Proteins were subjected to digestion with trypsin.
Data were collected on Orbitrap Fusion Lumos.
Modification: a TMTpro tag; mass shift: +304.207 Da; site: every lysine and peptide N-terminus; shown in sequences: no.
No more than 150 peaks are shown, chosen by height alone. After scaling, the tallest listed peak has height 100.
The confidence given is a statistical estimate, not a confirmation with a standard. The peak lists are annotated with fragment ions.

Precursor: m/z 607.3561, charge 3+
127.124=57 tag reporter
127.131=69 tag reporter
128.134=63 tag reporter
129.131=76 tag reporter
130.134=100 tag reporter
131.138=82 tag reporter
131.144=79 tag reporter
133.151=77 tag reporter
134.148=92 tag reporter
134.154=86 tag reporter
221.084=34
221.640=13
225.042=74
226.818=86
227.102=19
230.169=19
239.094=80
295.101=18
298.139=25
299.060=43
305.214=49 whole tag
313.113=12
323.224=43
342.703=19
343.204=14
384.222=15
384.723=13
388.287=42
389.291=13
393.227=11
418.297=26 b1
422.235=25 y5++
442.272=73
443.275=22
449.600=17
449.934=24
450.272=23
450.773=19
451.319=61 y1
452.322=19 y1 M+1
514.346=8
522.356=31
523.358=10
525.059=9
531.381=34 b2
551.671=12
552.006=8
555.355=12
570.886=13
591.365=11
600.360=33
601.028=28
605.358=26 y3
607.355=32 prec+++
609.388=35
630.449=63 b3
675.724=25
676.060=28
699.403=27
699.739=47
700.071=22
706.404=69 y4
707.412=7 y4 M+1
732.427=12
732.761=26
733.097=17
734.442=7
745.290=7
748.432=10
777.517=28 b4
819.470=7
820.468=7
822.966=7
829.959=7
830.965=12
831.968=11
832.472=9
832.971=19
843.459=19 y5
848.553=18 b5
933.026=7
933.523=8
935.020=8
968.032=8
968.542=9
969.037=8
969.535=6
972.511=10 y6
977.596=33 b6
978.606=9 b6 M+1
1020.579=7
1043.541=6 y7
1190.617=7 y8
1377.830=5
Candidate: ILVFAEHTN[Ammonia-loss]GK
Confidence: 0.75
Measured neutral mass: 1819.046 Da